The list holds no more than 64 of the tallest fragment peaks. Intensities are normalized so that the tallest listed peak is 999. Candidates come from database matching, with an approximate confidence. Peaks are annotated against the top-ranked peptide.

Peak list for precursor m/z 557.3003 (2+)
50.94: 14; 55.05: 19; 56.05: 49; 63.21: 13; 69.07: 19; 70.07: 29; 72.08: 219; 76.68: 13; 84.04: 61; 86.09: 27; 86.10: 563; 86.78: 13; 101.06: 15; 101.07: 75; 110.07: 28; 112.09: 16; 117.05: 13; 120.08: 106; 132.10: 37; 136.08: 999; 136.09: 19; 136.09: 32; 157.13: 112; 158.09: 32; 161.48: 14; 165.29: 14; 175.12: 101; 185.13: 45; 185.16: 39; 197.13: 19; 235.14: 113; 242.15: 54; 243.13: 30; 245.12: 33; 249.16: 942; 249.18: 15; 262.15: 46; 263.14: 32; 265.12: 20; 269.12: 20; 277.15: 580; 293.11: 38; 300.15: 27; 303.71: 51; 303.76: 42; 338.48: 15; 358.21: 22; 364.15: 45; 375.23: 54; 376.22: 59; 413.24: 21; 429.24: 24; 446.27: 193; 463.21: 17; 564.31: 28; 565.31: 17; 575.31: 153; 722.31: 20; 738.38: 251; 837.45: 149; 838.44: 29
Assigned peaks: 72.08 = immonium V, 84.04 = immonium E-H2O, 86.10 = immonium L/I, 112.09 = immonium R-NH3, 136.08 = immonium Y, 157.13 = AL-CO internal, 158.09 = y1-NH3+, 175.12 = y1+, 185.13 = AL internal, 235.14 = VY-CO internal, 245.12 = y2-NH3+, 249.16 = a2+, 262.15 = y2+, 263.14 = VY internal, 265.12 = YE-CO internal, 277.15 = b2+, 293.11 = YE internal, 358.21 = b3-H2O+, 364.15 = YEA internal, 375.23 = y3+, 376.22 = b3+, 429.24 = y4-NH3+, 446.27 = y4+, 575.31 = y5+, 738.38 = y6+, 837.45 = y7+
Plausible peptides:
- YLVYEALSR - 99%
Calculated monoisotopic mass: 1112.5866 Da
Intensity explained: 83%
Bonds covered: 7 of 8
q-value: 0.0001
Observed mass: 1112.586 Da
Stretches of unproven order: Y1-L2

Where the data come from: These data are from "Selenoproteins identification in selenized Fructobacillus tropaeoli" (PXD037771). organism=Fructobacillus tropaeoli. The sample: strain: CRL 2034; material: cell-free extract; medium: MRSf; time: 24 h growth; extract: size-exclusion chromatography selenium peak fraction, trypsin digest. Proteins were proteolysed with trypsin. These are HCD spectra acquired on Q Exactive HF.